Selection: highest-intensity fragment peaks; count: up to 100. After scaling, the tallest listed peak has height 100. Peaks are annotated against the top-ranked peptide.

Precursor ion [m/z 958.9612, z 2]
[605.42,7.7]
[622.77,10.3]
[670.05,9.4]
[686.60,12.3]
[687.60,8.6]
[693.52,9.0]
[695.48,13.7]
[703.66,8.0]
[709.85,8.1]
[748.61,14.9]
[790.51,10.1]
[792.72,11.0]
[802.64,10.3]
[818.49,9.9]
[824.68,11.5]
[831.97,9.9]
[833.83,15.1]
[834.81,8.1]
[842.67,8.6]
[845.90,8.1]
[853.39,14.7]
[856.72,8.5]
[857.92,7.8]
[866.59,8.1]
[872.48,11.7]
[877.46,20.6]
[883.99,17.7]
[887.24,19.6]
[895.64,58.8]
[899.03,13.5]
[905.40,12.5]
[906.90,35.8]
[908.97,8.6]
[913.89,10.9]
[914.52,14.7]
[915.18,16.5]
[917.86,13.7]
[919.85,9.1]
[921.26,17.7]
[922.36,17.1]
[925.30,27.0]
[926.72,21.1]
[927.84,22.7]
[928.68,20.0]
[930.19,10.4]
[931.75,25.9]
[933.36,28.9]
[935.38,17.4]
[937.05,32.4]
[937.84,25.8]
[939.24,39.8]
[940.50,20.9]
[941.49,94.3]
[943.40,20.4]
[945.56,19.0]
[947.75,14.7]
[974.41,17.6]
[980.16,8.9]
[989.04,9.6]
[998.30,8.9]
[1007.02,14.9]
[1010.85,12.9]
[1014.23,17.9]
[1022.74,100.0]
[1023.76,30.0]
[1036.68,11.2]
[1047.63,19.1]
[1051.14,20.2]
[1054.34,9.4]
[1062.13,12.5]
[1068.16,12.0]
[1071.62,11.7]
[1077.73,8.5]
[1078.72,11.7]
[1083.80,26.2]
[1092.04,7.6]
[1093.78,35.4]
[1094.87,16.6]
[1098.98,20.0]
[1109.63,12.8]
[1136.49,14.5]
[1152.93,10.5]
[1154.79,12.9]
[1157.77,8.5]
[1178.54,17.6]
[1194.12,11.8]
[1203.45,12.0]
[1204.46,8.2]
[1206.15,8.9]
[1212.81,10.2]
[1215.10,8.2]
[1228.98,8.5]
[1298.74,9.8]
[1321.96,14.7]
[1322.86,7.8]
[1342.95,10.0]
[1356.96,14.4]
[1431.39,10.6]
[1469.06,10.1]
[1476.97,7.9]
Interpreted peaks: 1022.74 y8 | 1093.78 y9 | 1321.96 y11 | 1469.06 y12 | 824.68 b7 | 895.64 b8 | 693.52 b6-H2O | 1023.76 y8 M+1 | 1094.87 y9 M+1 | 1322.86 y11 M+1
Peptide: DYGIFDLAPFDVIEM(+15.99)R - 90%
Precursor mass error: +2.7 ppm; Share of listed intensity explained: 18%; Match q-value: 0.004; Measured neutral mass: 1915.908 Da; Residues whose order the peaks leave open: D1-I4, D6-L7, P9-R16

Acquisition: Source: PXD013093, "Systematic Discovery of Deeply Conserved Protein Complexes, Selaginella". The material is from Selaginella moellendorffii. The sample: run type: fraction series; material: green tissue; extract: native protein extract, size exclusion chromatography; fraction: SEC fraction 05. The peptides come from proteins digested with trypsin. Mass spectrometer used: Orbitrap Fusion Lumos. Fragment m/z values are accurate only to about 0.5.